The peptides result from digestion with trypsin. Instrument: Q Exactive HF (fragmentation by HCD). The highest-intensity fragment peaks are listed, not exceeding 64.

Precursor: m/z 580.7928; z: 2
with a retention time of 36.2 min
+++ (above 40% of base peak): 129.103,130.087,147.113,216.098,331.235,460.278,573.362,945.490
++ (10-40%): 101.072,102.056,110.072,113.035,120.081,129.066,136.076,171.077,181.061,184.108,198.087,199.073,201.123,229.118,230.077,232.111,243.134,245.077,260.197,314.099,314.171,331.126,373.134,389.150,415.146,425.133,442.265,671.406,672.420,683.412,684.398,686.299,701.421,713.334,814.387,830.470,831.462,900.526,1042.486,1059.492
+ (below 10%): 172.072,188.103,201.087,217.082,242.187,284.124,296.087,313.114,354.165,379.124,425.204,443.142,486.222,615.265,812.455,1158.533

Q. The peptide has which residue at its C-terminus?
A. Lysine, i.e. K.

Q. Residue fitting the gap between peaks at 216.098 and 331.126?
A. The observed gap, 115.028, agrees with the residue mass of aspartate (D), 115.027.

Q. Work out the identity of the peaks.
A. y1 147.11, y2 260.20, y3 331.24, y4 460.28, y5 573.36, y6 701.42, y7 830.47, y8 945.49, b2 216.10, b3 331.13, y1-H2O 129.10, y1-NH3 130.09, y2-H2O 242.19, y4-H2O 442.27, y6-H2O 683.41, y6-NH3 684.40, y7-H2O 812.46, b2-H2O 198.09, b2-NH3 199.07, b3-H2O 313.11, b3-NH3 314.10, b4-NH3 443.14, a2 188.10, EA internal 201.09, DE-CO internal 217.08, ND internal 230.08, LE internal 243.13, DE internal 245.08, LEA internal 314.17, DEQ internal 373.13, DEQL internal 486.22, immonium Q 101.07, immonium E 102.06

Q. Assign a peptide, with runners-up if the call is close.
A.
#1 TNDEQLEALK (prob. 0.99)